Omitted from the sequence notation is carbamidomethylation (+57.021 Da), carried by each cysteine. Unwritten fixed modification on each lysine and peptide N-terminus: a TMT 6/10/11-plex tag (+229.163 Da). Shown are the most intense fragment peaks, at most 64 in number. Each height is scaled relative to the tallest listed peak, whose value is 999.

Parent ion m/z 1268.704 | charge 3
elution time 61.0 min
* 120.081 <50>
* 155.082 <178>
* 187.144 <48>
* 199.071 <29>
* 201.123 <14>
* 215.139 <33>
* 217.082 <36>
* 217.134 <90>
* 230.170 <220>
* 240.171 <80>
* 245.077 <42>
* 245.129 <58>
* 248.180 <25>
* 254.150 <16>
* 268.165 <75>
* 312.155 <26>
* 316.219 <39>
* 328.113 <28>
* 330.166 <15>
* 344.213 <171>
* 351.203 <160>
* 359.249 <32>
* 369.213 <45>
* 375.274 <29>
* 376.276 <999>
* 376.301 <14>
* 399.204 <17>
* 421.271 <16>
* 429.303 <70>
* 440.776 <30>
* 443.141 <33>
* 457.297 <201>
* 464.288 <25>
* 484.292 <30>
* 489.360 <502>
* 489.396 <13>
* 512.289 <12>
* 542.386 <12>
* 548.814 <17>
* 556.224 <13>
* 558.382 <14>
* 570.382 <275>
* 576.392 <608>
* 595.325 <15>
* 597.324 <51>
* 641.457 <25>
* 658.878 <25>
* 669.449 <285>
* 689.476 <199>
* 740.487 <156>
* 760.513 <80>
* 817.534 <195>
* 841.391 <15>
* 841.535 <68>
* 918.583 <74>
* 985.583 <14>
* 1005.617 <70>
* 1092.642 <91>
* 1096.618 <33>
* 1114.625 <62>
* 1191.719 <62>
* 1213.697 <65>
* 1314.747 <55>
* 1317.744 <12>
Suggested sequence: NILVATGSEVTPFPGITIDEDTIVSSTGALSLK, probability 0.99
PTMs: only the fixed ones; Molecular formula: C164[13C]8H285N37[15N]2O56; Theoretical neutral mass: 3803.0861 Da; Explained intensity: 90%; Cleavages seen: 20 of 32; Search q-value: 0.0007; Measured neutral mass: 3803.090 Da
Annotation: y(1) (376.276); y(2) (489.360); y(3) (576.392); y(4) (689.476); y(5) (760.513); y(6) (817.534); y(7) (918.583); y(8) (1005.617); y(9) (1092.642); y(10) (1191.719); b(1) (344.213); b(2) (457.297); b(3) (570.382); b(4) (669.449); b(5) (740.487); b(6) (841.535); b(8) (985.583); b(9) (1114.625); b(10) (1213.697); b(11) (1314.747); y(1)-NH3 (359.249); y(3)-H2O (558.382); b(9)-H2O (1096.618); a(1) (316.219); a(2) (429.303); a(3) (542.386); a(4) (641.457); internal-PG (155.082); internal-IT-CO (187.144); internal-SE-H2O (199.071); internal-VT (201.123); internal-IT (215.139); internal-SE (217.082); internal-PF-CO (217.134); internal-DE (245.077); internal-PF (245.129); internal-PGI (268.165); internal-EVT-H2O (312.155); internal-EVT (330.166); internal-PGIT (369.213); internal-PFPG (399.204); internal-PFPGI (512.289); internal-PGITID (597.324); F immonium (120.081); intact tag (230.170)

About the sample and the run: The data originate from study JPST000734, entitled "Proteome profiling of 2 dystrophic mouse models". The sample under study is from Mus musculus. Recorded for this sample: strain: C57BL/6 background; material: tibialis anterior muscle; health: mixed: healthy and Duchenne muscular dystrophy models; time: 80 weeks of age; multiplexed genotypes: wild type, mdx, mdx52 (3 mice each); fraction: IEF fraction 17. Enzyme used for proteolysis: trypsin. Recorded with HCD fragmentation (instrument: Q Exactive).